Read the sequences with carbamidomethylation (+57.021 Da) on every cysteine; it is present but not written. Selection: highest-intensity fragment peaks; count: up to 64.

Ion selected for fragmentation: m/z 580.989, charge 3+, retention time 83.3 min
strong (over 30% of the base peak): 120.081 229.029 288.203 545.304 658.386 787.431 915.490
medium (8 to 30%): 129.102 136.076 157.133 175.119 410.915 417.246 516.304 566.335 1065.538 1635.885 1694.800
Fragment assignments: 175.119 y1 | 288.203 y2 | 417.246 y3 | 545.304 y4 | 658.386 y5 | 787.431 y6 | 915.490 y7 | 566.335 b5-H2O
Best match: EKVNLLEQELQELR (99%)
Modifications: none; Calculated mass: 1739.9418 Da; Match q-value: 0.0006; Protein match: Leucine zipper putative tumor suppressor 1 (LZTS1, Q9Y250); Protein's organism: Homo sapiens; Observed mass: 1739.945 Da; Order not fixed by the main ion series: E1-E7

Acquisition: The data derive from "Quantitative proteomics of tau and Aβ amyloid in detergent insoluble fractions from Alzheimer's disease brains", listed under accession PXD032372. The biological material was derived from Homo sapiens. The sample: material: frontal cortex; clinical group: Alzheimer's disease. Enzyme: trypsin. Acquisition: HCD on Orbitrap Eclipse.